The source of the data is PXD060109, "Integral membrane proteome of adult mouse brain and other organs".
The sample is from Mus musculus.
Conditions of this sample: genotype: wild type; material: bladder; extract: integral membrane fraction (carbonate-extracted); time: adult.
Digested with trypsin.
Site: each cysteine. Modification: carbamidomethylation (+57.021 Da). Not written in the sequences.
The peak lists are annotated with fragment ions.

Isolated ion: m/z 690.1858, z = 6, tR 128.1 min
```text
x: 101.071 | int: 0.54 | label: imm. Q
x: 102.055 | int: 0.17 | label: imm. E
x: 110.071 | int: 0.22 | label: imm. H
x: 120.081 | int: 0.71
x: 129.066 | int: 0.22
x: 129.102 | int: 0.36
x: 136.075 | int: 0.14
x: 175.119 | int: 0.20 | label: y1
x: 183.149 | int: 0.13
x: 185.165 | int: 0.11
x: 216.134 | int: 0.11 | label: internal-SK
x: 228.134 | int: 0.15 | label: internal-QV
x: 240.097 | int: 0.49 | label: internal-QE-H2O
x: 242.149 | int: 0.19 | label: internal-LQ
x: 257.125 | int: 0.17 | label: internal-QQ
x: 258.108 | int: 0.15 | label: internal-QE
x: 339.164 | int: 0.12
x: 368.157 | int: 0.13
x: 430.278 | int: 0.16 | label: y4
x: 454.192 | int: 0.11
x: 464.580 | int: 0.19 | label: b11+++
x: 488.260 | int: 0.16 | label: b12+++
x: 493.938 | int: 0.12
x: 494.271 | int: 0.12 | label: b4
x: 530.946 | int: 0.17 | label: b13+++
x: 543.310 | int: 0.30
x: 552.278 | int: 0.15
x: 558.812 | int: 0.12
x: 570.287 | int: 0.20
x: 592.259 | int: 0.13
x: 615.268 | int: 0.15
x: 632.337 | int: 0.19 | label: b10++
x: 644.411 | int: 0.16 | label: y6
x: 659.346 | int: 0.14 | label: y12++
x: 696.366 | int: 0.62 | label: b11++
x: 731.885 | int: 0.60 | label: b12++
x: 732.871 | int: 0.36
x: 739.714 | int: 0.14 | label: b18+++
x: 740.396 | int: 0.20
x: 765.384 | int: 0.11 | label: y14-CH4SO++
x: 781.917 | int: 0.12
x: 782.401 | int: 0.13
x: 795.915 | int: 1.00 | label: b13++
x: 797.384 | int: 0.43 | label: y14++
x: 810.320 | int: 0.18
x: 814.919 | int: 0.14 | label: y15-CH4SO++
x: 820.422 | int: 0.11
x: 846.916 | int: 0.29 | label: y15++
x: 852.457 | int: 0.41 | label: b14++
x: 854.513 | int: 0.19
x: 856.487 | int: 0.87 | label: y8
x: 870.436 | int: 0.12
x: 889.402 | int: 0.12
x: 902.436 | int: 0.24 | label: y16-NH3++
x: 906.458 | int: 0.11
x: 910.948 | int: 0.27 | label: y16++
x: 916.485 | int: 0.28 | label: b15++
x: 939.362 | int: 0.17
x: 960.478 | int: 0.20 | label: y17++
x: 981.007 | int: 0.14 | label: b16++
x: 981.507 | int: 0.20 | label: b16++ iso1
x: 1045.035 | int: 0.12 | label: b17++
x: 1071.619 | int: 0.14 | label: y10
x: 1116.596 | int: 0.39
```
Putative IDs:
  KVHEEEIRELQAQLQEQQVQVEM(+15.99)DMSKPDLTAALR: 0.75
  KVHEEEIRELQAQLQEQQVQVEMDM(+15.99)SKPDLTAALR: 0.25
Too few site-determining ions to place the modification firmly.
Precursor neutral mass: 4135.071 Da